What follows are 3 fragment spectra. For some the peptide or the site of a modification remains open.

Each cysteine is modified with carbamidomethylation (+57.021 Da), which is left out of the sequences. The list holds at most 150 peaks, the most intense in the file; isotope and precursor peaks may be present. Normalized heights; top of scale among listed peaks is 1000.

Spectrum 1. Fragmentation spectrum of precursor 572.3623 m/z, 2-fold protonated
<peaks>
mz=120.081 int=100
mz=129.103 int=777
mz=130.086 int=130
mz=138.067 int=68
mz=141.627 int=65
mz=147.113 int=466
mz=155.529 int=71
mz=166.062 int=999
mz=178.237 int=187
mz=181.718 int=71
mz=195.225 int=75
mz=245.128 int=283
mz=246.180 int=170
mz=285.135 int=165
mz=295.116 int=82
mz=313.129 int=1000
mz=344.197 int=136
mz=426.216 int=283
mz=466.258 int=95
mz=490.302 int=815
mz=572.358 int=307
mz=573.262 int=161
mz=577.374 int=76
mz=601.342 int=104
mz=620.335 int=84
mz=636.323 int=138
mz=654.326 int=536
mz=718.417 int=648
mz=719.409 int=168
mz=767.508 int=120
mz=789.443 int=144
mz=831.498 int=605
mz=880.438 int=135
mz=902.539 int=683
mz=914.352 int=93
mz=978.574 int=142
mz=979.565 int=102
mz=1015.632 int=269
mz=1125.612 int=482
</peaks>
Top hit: KLLALIDMVK - firm
Peak annotations: 490.302 (b9-H2O 2+), 129.103 (y1-H2O), 902.539 (y8), 718.417 (y6), 147.113 (y1), 572.358 (precursor 2+), 1015.632 (y9), 246.180 (y2), 789.443 (y7), 130.086 (y1-NH3), 767.508 (b7)

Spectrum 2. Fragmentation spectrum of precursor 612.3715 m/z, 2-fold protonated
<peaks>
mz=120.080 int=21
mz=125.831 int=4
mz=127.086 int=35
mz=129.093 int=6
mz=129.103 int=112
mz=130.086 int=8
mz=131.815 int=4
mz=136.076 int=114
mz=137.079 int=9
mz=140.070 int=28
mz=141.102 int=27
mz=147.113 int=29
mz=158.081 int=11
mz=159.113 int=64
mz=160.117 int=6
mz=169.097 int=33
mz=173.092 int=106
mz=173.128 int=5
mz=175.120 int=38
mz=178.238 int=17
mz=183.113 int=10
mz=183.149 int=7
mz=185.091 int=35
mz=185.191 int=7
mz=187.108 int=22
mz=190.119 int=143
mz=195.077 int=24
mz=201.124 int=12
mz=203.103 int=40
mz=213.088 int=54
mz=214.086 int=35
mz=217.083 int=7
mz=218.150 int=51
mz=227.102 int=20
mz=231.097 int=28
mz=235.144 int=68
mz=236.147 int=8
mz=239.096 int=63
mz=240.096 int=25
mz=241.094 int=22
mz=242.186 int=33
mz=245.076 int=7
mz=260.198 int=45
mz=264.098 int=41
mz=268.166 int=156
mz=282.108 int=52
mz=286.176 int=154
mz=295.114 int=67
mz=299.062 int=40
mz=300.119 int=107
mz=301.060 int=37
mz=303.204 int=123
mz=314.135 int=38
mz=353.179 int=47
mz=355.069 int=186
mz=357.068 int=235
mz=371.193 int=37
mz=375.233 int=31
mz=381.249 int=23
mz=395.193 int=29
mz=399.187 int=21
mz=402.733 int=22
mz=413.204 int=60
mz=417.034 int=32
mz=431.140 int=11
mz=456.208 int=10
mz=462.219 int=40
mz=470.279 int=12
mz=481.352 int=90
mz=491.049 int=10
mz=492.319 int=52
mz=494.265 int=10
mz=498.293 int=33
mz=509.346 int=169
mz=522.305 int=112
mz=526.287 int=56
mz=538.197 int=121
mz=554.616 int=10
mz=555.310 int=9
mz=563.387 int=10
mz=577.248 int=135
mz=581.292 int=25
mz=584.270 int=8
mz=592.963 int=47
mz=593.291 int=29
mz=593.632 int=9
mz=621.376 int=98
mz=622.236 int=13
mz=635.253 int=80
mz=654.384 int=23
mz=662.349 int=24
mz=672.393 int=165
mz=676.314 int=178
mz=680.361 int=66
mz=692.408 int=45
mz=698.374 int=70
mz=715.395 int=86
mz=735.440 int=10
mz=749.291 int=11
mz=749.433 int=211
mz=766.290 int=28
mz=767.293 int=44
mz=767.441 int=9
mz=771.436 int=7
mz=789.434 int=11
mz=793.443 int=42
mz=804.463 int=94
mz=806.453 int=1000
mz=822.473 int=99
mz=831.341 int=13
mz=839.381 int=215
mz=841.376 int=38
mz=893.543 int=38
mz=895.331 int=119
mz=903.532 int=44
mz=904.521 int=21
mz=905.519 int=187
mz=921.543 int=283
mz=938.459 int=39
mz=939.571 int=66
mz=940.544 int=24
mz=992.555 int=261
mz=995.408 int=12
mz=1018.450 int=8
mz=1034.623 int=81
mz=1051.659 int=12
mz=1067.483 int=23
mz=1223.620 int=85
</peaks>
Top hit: no reliable match

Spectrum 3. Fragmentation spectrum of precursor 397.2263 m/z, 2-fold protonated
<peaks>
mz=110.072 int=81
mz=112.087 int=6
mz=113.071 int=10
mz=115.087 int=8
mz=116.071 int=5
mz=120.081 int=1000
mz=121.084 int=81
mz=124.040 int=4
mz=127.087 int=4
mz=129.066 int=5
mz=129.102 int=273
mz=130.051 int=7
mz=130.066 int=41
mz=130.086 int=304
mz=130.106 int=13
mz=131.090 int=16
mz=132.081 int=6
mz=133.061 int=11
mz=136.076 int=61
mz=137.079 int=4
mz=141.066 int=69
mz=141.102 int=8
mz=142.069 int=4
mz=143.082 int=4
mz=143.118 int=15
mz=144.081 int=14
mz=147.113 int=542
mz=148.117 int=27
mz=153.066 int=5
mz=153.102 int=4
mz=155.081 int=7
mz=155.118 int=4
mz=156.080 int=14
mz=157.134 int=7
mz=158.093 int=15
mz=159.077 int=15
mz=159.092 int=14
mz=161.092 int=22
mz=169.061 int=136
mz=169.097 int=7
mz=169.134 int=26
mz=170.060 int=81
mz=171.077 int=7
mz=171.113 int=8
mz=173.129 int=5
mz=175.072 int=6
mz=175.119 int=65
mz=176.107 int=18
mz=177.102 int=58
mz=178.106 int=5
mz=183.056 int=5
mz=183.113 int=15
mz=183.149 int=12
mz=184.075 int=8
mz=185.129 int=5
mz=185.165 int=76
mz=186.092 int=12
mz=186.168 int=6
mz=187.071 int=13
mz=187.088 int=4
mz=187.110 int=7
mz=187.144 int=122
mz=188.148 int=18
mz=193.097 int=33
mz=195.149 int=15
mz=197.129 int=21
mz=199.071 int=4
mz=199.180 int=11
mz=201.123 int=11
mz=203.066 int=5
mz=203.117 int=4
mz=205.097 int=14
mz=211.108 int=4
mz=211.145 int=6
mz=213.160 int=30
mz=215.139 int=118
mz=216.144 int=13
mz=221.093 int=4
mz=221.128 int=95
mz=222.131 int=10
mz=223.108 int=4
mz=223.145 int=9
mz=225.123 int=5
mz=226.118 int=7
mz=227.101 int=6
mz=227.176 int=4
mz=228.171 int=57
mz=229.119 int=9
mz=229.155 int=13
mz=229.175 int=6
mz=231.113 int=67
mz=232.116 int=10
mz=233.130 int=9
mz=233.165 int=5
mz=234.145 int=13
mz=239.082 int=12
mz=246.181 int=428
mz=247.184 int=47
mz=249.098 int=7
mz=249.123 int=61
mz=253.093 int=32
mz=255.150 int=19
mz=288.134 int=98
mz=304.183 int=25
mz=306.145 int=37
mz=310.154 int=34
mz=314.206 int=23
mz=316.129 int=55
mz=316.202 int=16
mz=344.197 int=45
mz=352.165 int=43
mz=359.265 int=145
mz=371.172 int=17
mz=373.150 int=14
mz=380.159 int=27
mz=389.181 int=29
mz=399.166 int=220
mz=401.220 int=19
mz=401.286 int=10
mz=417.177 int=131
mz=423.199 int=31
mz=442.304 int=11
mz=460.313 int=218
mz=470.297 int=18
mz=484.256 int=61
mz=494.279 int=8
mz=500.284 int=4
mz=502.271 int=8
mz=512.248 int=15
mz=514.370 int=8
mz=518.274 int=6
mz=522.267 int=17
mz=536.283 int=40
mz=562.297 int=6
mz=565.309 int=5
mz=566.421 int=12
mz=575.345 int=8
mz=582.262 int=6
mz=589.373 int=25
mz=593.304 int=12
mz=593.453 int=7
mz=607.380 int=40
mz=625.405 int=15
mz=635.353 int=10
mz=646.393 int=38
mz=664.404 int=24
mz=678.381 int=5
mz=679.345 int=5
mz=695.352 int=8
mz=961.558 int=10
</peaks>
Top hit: EGFTIVK - good
Peak annotations: 120.081 (Imm-F), 147.113 (y1), 246.181 (y2), 130.086 (y1-NH3), 129.102 (y1-H2O), 460.313 (y4), 359.265 (y3), 169.061 (b2-H2O), 417.177 (b4-H2O), 187.144 (TI-CO internal), 215.139 (TI internal), 221.128 (FT-CO internal), 121.084 (Imm-F isotope), 185.165 (IV-CO internal), 231.113 (FT-H2O internal), 249.123 (FT internal), 177.102 (GF-CO internal), 228.171 (y2-H2O), 316.129 (b3-H2O), 247.184 (y2 isotope), 607.380 (y5), 646.393 (y6-H2O), 306.145 (a3), 213.160 (IV internal), 148.117 (y1 isotope), 589.373 (y5-H2O), 664.404 (y6), 314.206 (TIV internal), 197.129 (TI-H2O internal), 188.148 (TI-CO internal isotope), 131.090 (y1-NH3 isotope), 159.077 (a2), 205.097 (GF internal), 187.071 (b2), 229.155 (y2-NH3), 216.144 (TI internal isotope), 442.304 (y4-H2O), 222.131 (FT-CO internal isotope), 232.116 (FT-H2O internal isotope), 186.168 (IV-CO internal isotope), 229.175 (y2-H2O isotope), 178.106 (GF-CO internal isotope)

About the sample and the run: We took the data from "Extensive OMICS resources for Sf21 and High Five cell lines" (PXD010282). Species in the dataset: Spodoptera frugiperda and Trichoplusia ni. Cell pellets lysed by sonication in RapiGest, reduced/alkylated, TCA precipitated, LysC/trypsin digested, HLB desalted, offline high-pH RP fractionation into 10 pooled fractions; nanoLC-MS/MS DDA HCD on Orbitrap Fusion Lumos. The digesting enzyme was trypsin. Processing: isotope clusters collapsed and converted to charge 1; other peaks left as measured.